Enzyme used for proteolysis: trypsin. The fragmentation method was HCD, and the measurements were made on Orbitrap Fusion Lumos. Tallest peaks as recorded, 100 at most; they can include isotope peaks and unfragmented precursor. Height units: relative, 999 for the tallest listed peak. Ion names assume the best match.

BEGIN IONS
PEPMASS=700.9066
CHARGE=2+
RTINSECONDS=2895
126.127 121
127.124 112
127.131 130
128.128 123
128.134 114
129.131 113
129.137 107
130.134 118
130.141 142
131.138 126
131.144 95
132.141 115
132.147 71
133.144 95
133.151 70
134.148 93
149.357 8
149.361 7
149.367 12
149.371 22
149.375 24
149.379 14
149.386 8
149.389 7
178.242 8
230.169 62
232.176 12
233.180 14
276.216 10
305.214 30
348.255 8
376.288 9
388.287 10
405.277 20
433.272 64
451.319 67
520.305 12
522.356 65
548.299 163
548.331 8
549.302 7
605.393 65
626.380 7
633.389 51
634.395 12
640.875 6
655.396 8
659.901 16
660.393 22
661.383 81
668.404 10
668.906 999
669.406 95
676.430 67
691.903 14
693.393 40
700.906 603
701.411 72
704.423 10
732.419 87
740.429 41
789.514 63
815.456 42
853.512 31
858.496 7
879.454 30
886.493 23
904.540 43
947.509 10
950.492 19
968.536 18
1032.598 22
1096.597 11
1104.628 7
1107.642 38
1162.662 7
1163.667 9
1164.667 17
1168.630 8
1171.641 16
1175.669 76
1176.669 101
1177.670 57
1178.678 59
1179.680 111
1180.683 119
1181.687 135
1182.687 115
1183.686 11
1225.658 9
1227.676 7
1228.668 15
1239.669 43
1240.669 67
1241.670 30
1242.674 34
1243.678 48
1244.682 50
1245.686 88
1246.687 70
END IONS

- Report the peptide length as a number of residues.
  It contains 7 residues.

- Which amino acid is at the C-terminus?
  The residue is lysine (K).

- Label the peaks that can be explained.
  451.32 is y(1) +K[TMTpro], 522.36 is y(2) +A, 740.43 is y(4) +AM[Oxidation], 853.51 is y(5) +I, 968.54 is y(6) +D, 433.27 is b(1) +[TMTpro]-Q, 548.30 is b(2) +D, 661.38 is b(3) +I, 732.42 is b(4) +A, 879.45 is b(5) +M[Oxidation], 950.49 is b(6) +A, 605.39 is y(3)-CH4SO, 676.43 is y(4)-CH4SO, 789.51 is y(5)-CH4SO, 904.54 is y(6)-CH4SO, 815.46 is b(5)-CH4SO, 886.49 is b(6)-CH4SO, 405.28 is a(1), 520.31 is a(2), 633.39 is a(3), 704.42 is a(4), 668.91 is precursor-CH4SO²⁺, 691.90 is precursor-H2O²⁺, 700.91 is precursor²⁺, 305.21 is cleaved tag, 126.13 is reporter, 127.12 is reporter, 127.13 is reporter, 128.13 is reporter, 128.13 is reporter, 129.13 is reporter, 129.14 is reporter, 130.13 is reporter, 130.14 is reporter, 131.14 is reporter, 131.14 is reporter, 132.14 is reporter, 132.15 is reporter, 133.14 is reporter, 133.15 is reporter, 134.15 is reporter, 549.30 is b(2)+i, 634.40 is a(3)+i, 669.41 is precursor-CH4SO²⁺+i, 701.41 is precursor²⁺+i

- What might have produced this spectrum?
  [TMTpro]-QDIAM[Oxidation]AK[TMTpro]
Probability correct: 0.99